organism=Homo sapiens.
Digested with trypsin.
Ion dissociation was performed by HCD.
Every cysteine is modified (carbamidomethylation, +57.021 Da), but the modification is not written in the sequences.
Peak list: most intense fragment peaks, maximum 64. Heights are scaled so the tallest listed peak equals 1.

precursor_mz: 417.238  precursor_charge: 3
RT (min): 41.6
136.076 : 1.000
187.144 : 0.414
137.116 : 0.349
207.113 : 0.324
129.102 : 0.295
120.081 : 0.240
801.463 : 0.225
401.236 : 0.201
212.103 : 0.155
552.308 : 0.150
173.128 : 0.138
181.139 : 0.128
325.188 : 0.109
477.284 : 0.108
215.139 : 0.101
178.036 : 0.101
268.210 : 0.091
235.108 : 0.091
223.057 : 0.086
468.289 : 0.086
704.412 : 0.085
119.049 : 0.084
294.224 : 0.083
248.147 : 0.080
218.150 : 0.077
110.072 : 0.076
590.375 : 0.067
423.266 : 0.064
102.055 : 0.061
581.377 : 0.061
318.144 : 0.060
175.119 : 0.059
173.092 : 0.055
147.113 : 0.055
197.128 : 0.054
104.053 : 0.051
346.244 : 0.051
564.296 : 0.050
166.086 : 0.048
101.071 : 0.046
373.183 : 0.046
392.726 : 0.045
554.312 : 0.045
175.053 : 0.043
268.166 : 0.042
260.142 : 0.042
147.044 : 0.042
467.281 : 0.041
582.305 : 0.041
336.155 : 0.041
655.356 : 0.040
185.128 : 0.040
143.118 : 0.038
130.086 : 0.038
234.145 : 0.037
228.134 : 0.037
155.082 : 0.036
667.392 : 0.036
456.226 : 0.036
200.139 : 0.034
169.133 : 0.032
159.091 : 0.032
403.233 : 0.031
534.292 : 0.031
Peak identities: 104.053 [M immonium], 129.102 [y1-H2O], 130.086 [y1-NH3], 136.076 [Y immonium], 147.113 [y1], 155.082 [int(AT-H2O)], 173.092 [int(AT)], 187.144 [int(TL-CO)], 197.128 [int(TL-H2O)], 200.139 [y2-H2O], 207.113 [a2], 212.103 [int(PN)], 215.139 [int(TL)], 218.150 [y2], 228.134 [int(NI)], 235.108 [b2], 260.142 [int(MK)], 318.144 [b3-H2O], 325.188 [int(LPN)], 336.155 [b3], 346.244 [y3], 392.726 [y7-NH3^2+], 401.236 [y7^2+], 456.226 [int(PNIM)], 477.284 [y4], 590.375 [y5], 655.356 [int(PNIMKA)], 704.412 [y6], 801.463 [y7]
Candidate: YATLPNIMKAK
Confidence: high, 99%
Runners-up: none in contention
Mods: none
Elemental formula: C57H96N14O15S
Monoisotopic mass: 1248.6900 Da
Explained intensity: 60%
Bonds covered: 9 of 10
Source protein: Electron transfer flavoprotein subunit beta (ETFB, P38117)
Order taken from the database: Y1-A2